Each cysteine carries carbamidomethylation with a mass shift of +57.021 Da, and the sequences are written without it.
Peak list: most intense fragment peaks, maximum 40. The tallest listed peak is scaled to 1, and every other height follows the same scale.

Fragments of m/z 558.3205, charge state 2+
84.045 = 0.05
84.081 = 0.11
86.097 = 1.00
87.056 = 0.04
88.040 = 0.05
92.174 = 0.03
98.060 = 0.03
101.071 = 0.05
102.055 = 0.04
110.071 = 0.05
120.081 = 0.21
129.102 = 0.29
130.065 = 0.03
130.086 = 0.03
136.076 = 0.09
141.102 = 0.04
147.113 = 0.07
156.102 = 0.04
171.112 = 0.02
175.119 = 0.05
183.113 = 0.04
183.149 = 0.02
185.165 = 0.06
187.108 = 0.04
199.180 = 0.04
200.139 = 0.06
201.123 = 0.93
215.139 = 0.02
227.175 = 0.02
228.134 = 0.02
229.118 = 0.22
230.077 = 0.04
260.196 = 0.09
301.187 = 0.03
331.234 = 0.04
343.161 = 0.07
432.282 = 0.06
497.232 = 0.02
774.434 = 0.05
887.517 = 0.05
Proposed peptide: DILDNITAKL (confidence 0.99)
PTMs: none
Precursor mass error: +2.7 ppm
Intensity explained: 69%
Protein match: ATP synthase subunit b (atpF, B6EHU1)
Organism: Aliivibrio salmonicida
Neutral mass: 1114.626 Da
Ion assignments:
  84.08 imm K-17
  86.10 imm L/I
  87.06 imm N
  88.04 a1
  199.18 IL-28 internal
  200.14 AK internal
  201.12 a2
  215.14 IT internal
  227.18 IL internal
  228.13 NI internal
  229.12 b2
  230.08 DN internal
  260.20 y2
  301.19 TAK internal
  331.23 y3
  343.16 LDN internal
  432.28 y4
  774.43 y7
  887.52 y8

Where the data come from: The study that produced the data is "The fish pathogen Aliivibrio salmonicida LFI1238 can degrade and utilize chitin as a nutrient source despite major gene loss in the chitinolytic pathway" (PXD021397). Sample source (organism): Aliivibrio salmonicida LFI1238. Experimental condition: strain: LFI1238; medium: minimal medium with 1% beta-chitin as sole carbon source; time: mid-exponential phase. Digestion of the proteins employed trypsin. The measurements used Q Exactive as the mass spectrometer and HCD for fragmentation.